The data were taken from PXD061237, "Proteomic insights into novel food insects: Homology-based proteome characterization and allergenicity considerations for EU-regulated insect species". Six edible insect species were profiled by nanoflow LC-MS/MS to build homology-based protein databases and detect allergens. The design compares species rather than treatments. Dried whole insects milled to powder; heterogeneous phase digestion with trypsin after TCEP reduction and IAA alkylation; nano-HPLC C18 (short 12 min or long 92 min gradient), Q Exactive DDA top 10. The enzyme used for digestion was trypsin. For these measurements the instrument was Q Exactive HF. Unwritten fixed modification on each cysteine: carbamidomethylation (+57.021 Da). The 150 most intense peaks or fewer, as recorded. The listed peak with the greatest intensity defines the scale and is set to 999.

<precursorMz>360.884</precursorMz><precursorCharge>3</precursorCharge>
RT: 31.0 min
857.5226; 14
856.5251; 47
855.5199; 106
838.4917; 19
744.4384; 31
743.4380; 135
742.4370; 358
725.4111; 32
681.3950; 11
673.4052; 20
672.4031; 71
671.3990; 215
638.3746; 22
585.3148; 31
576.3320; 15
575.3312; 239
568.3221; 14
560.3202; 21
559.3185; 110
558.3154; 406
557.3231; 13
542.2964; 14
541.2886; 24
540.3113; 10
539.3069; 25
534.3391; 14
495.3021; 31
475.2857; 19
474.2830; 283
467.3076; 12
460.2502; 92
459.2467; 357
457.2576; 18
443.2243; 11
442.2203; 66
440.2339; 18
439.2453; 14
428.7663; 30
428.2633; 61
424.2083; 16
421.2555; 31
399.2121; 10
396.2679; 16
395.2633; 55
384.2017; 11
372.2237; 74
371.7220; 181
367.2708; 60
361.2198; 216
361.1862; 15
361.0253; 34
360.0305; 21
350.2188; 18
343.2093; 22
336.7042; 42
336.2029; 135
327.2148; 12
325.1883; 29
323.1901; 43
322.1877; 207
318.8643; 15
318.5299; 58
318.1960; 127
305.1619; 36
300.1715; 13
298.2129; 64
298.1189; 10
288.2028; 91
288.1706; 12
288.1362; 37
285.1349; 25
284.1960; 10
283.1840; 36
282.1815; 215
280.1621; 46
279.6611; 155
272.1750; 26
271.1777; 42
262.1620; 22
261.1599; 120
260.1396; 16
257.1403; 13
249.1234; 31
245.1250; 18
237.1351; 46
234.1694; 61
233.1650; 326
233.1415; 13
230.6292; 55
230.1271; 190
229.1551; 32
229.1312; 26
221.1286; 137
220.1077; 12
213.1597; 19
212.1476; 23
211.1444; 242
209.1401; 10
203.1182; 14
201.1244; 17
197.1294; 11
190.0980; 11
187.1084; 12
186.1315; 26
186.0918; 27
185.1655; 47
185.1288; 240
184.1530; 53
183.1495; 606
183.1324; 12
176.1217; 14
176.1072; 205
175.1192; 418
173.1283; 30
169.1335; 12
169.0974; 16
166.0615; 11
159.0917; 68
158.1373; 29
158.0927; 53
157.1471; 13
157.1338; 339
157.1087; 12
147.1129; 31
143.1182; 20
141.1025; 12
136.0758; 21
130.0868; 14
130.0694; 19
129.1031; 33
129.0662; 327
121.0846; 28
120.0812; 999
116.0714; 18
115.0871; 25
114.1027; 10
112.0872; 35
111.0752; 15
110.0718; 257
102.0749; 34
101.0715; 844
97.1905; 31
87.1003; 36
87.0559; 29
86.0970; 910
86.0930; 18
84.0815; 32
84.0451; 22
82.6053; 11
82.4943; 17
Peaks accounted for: y1 +R (175.1192); y2 +F (322.1877); y3 +H (459.2467); y3++ (230.1271); y4 +V (558.3154); y4++ (279.6611); y5 +L (671.3990); y5++ (336.2029); y6 +A (742.4370); y6++ (371.7220); y7 +L (855.5199); y7++ (428.2633); y8+++ +P (318.1960); b2 +GA (129.0662); y1-H2O (157.1087); y1-NH3 (158.0927); y2-NH3 (305.1619); y3-NH3 (442.2203); y4-NH3 (541.2886); y6-NH3 (725.4111); y7-NH3 (838.4917); a2 (101.0715); internal AP-CO (141.1025); internal LA-CO (157.1338); internal AP (169.0974); internal PL-CO (183.1495); internal LA (185.1288); internal LV-CO (185.1655); internal VH-CO (209.1401); internal PL (211.1444); internal LV (213.1597); internal VH (237.1351); internal HF-CO (257.1403); internal APL (282.1815); internal ALV (284.1960); internal HF (285.1349); internal LAL (298.2129); internal LVH (350.2188); internal VHF (384.2017); internal PLAL (395.2633); internal ALVH (421.2555); imm. L/I (86.0970); imm. H (110.0718); imm. R-NH3 (112.0872); imm. F (120.0812); imm. L/I iso1 (87.1003); a2 iso1 (102.0749); imm. H iso1 (111.0752); imm. F iso1 (121.0846); b2 iso1 (130.0694); internal LA-CO iso1 (158.1373); y1 iso1 (176.1217); internal PL-CO iso1 (184.1530); internal LA iso1 (186.1315); internal PL iso1 (212.1476); y3++ iso1 (230.6292); y4++ iso1 (280.1621); internal APL iso1 (283.1840); y8+++ iso1 (318.5299); y8+++ iso2 (318.8643); y2 iso1 (323.1901); y5++ iso1 (336.7042); y6++ iso1 (372.2237); internal PLAL iso1 (396.2679); y7++ iso1 (428.7663); y3-NH3 iso1 (443.2243); y3 iso1 (460.2502); y4-NH3 iso1 (542.2964); y4 iso1 (559.3185); y4 iso2 (560.3202); y5 iso1 (672.4031); y5 iso2 (673.4052); y6 iso1 (743.4380); y6 iso2 (744.4384); y7 iso1 (856.5251); y7 iso2 (857.5226)
Best hit: GAPLALVHFR
ID confidence: 0.99
Mods: none; Molecular formula: C51H81N15O11; Calculated monoisotopic mass: 1079.6240 Da; Intensity explained: 76%; Backbone bonds with an ion: 8 of 9; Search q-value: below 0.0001; Observed mass: 1079.630 Da; Order taken from the database: G1-A2